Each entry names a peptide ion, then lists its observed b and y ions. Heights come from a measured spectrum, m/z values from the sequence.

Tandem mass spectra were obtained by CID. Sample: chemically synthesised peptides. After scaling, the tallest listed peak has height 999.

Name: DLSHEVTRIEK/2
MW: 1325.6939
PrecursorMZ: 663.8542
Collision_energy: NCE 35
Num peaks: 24
229.118 30 b2
276.155 70 y2
316.150 20 b3
389.239 70 y3
437.753 10 y7++
453.209 110 b4
469.738 200 b8++
506.283 629 y8++
526.280 130 b9++
545.341 110 y4
549.799 769 y9++
582.252 390 b5
590.801 969 b10++
606.341 999 y10++
646.388 519 y5
681.320 130 b6
745.457 480 y6
782.368 60 b7
874.499 509 y7
938.469 160 b8
1011.558 100 y8
1051.553 350 b9
1098.590 60 y9
1180.596 210 b10

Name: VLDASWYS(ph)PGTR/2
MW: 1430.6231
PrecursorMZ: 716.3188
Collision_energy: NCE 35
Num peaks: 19
213.160 10 b2
276.167 10 y2
328.187 40 b3
399.224 40 b4
430.241 120 y4
486.256 20 b5
517.211 20 y8++
552.729 10 y9++
597.239 140 y5
610.243 30 y10++
666.785 999 y11++
672.335 90 b6
760.303 150 y6
835.398 50 b7
946.382 80 y7
1002.397 20 b8
1033.414 100 y8
1104.451 30 y9
1219.478 70 y10

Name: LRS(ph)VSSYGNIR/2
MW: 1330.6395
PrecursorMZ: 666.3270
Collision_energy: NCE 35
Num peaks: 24
270.192 260 b2
288.203 130 y2
311.669 10 y5++
402.246 50 y3
437.191 190 b3
448.235 40 y8++
459.267 280 y4
465.708 20 b8++
522.729 30 b9++
531.734 10 y9++
536.259 10 b4
579.271 10 b10++
609.785 310 y10++
622.331 330 y5
623.291 140 b5
709.363 420 y6
710.323 100 b6
796.395 999 y7
873.387 60 b7
895.463 639 y8
930.408 40 b8
1044.451 150 b9
1062.462 250 y9
1157.535 120 b10